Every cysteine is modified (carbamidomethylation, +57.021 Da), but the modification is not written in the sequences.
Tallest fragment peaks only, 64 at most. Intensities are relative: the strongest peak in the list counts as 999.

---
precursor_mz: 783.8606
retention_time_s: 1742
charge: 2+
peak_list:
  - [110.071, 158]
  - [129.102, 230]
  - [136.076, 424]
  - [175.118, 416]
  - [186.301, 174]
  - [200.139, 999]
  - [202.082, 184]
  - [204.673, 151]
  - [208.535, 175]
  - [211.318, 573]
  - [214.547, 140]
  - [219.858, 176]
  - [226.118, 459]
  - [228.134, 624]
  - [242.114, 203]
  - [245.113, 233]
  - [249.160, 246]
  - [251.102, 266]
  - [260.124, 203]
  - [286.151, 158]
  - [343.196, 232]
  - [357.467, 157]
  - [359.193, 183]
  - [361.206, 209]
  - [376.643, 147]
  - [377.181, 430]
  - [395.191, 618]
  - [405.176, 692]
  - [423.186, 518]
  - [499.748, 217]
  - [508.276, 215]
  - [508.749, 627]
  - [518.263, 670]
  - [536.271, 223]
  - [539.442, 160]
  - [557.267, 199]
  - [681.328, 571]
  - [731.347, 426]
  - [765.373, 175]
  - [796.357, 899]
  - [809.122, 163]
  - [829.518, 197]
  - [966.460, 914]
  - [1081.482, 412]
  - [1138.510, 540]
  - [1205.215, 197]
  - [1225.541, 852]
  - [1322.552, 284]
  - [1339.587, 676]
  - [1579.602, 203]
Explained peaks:
m/z 175.118: y1+
m/z 518.263: y4+
m/z 681.328: y5+
m/z 796.357: y6+
m/z 966.460: y8+
m/z 1081.482: y9+
m/z 1138.510: y10+
m/z 1225.541: y11+
m/z 1339.587: y12+
m/z 228.134: b2+
m/z 286.151: y2-NH3+
m/z 1322.552: y12-NH3+
m/z 200.139: a2+
m/z 202.082: NS internal
m/z 251.102: YS internal
m/z 136.076: imm. Y
Assignment: NLNSGDGIDYSQQR (very strong, 99%)
Modified residues: none | Elemental formula: C63H99N21O26 | Explained intensity: 49% | Bond coverage: 9 of 13 | Protein match: Parkin coregulated gene protein homolog (LOC116304252, A0A6P8IRP8) | Stretches of unproven order: N1-L2, G7-I8, S11-Q13

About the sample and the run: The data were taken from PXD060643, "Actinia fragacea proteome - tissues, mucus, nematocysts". The sample was prepared from Actinia fragacea. Sample details: material: nematocysts; extract: SDT buffer protein extract, trypsin digest. Cleaved with trypsin. Recorded on Q Exactive HF.